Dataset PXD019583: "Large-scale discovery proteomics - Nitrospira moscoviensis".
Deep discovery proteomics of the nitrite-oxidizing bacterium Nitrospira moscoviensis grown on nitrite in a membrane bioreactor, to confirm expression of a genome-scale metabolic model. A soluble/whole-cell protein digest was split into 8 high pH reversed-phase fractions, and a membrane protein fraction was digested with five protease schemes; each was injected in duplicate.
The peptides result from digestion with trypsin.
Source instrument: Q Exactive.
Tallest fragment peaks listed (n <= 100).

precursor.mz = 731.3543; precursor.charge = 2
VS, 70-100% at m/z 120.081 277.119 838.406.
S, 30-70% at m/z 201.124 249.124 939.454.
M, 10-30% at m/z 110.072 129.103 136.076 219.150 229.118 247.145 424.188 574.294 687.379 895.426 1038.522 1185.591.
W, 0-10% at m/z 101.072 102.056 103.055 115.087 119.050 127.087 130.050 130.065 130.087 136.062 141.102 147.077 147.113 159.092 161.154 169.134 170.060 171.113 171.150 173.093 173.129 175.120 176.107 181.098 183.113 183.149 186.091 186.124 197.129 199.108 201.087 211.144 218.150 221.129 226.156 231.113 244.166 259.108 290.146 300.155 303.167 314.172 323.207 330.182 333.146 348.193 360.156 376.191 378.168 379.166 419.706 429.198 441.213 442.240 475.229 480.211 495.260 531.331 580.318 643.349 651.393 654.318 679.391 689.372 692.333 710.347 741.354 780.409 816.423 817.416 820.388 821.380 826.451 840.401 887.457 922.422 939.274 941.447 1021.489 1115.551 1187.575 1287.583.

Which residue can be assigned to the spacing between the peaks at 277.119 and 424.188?
The separation is 147.069, consistent with phenylalanine (F) at residue mass 147.068.

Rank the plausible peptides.
FEFVTPSTRSYQ
Confidence: 99%

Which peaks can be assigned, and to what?
101.07 → immonium Q
102.06 → immonium E
120.08 → immonium F
130.05 → y_1-NH3
136.08 → immonium Y
147.08 → y_1
171.11 → internal TP-CO
173.13 → internal VT-CO
181.10 → internal TP-H2O
183.11 → internal VT-H2O
199.11 → internal TP
201.12 → internal VT
219.15 → internal FV-CO
247.15 → internal FV
249.12 → a_2
259.11 → b_2-H2O
277.12 → b_2
330.18 → internal FVT-H2O
348.19 → internal FVT
379.17 → y_3-H2O
419.71 → y_7^2+
424.19 → b_3
442.24 → internal PSTR
654.32 → y_5
692.33 → internal PSTRSY
741.35 → y_6
821.38 → y_7-NH3
838.41 → y_7
922.42 → y_8-NH3
939.45 → y_8
1021.49 → y_9-NH3
1038.52 → y_9
1185.59 → y_10